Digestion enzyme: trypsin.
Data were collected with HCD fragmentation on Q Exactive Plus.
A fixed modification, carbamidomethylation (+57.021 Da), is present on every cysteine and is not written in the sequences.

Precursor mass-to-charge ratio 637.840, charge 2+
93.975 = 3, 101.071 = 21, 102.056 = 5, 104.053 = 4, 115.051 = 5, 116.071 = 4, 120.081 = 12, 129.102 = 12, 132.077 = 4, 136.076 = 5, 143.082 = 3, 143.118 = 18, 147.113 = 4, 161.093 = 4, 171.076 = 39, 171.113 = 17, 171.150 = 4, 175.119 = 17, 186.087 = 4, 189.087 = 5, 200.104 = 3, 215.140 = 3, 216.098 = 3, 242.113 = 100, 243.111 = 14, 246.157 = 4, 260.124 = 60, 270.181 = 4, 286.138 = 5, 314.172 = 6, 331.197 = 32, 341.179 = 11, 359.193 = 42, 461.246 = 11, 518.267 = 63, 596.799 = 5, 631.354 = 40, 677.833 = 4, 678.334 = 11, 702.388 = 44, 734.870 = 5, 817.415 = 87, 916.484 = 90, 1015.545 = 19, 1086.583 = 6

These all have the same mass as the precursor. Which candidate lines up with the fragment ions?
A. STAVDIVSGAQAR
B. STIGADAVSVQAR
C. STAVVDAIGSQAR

Option C. Counting the matched b and y ions gives 8 for A, 6 for B and 13 for C.

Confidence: 99%
Ion assignments: 101.07 immonium Q | 143.12 internal-AV-CO | 161.09 a2 | 171.08 b2-H2O | 171.11 internal-AV | 175.12 y1 | 189.09 b2 | 200.10 internal-QA | 216.10 internal-SQ | 242.11 b3-H2O | 246.16 y2 | 260.12 b3 | 270.18 internal-AVV | 286.14 internal-VDA | 314.17 internal-VVD | 331.20 a4 | 341.18 b4-H2O | 359.19 b4 | 461.25 y4 | 518.27 y5 | 631.35 y6 | 702.39 y7 | 817.42 y8 | 916.48 y9 | 1015.55 y10 | 1086.58 y11